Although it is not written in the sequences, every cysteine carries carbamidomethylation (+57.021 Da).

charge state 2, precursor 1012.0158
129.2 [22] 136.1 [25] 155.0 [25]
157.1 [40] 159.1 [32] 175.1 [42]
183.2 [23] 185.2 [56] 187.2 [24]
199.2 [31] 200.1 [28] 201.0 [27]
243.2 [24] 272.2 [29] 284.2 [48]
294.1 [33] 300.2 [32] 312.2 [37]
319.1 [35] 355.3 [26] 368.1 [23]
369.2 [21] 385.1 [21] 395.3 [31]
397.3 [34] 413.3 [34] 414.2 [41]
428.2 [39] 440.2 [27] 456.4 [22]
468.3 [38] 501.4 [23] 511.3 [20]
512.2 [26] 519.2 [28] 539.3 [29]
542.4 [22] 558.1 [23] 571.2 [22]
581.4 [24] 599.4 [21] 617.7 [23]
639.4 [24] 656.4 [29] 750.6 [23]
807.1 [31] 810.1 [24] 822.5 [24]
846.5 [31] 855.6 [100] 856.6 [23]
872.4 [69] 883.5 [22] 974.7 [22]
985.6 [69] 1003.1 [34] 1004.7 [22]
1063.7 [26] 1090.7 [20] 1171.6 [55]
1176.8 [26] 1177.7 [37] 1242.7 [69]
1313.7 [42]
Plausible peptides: {"ALEPGELAAWLSEHSLGSR": 0.98}
Molecular formula: C89H139N25O29 | Theoretical neutral mass: 2022.0171 Da | Precursor mass error: -0.0 ppm | Measured neutral mass: 2022.017 Da
Fragment matches:
ion	m/z
a2+ or y1-H2O+	157.1
imm W	159.1
y1+	175.1
b2+	185.2
y3+	319.1
a5+	440.2
b5+	468.3
y5-H2O+	501.4
y5+	519.2
y6-NH3+	639.4
y6+	656.4
y15++	807.1
y16++	855.6
y8+	872.4
y9+	985.6
prec-H2O++	1003.1
y10+	1171.6
y11+	1242.7
y12+	1313.7

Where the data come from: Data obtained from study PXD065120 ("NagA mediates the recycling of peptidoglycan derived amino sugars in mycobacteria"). Biological source: Mycolicibacterium smegmatis. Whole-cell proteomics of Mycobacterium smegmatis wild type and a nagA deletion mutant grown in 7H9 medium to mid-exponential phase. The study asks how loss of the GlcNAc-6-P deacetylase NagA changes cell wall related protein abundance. The sample: material: whole cells; medium: Middlebrook 7H9; time: mid-exponential phase (OD600 0.8); genotype: wild type. Cleaved with trypsin. Mass spectrometer: Orbitrap Fusion. MS2 resolution: low (0.5 m/z tolerance).